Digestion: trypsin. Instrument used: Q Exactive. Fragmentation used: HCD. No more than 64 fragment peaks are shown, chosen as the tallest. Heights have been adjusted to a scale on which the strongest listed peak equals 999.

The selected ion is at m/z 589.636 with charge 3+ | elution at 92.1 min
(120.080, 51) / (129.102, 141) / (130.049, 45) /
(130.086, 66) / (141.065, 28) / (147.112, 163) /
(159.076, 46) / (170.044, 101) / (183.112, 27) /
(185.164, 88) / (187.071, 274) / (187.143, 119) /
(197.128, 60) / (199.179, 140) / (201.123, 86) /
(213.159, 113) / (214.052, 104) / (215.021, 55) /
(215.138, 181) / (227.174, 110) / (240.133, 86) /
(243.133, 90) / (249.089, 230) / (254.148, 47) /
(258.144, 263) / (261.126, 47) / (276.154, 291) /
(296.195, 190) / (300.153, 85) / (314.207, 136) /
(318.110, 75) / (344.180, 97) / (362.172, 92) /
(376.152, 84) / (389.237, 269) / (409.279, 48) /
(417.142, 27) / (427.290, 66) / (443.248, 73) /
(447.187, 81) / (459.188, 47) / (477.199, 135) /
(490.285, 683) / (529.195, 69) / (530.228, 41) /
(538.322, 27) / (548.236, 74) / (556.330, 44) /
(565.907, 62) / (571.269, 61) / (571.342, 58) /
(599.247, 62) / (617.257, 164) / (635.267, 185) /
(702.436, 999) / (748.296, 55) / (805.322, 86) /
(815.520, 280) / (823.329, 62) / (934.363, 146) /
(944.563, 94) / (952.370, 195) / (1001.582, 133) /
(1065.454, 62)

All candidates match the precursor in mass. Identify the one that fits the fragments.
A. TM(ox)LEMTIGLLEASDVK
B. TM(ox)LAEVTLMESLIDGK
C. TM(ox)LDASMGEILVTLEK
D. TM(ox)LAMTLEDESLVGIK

C, i.e. TM(ox)LDASMGEILVTLEK. Compare the matched b and y ions: 3 for A, 3 for B, 16 for C and 3 for D.

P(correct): 99%
Annotated peaks:
y1-H2O 129.10
y1-NH3 130.09
internal-AS-H2O 141.07
y1 147.11
internal-AS 159.08
internal-VT-H2O 183.11
internal-LV-CO 185.16
internal-DA 187.07
internal-TL-CO 187.14
internal-TL-H2O 197.13
internal-IL-CO 199.18
internal-VT 201.12
internal-LV 213.16
internal-TL 215.14
internal-IL 227.17
internal-EI 243.13
b2 249.09
y2-H2O 258.14
internal-M(ox)L 261.13
y2 276.15
internal-LVT-H2O 296.20
internal-LDA 300.15
internal-LVT 314.21
internal-MGE 318.11
internal-TLE 344.18
b3 362.17
internal-M(ox)LD 376.15
y3 389.24
internal-ILVT 427.29
internal-VTLE 443.25
internal-M(ox)LDA 447.19
b4-H2O 459.19
b4 477.20
y4 490.29
b5-H2O 530.23
b5 548.24
b6-CH4SO 571.27
y5-H2O 571.34
b6-H2O 617.26
b6 635.27
y6 702.44
b7-H2O 748.30
b8-H2O 805.32
y7 815.52
b8 823.33
b9-H2O 934.36
y8 944.56
b9 952.37
y9 1001.58
b10 1065.45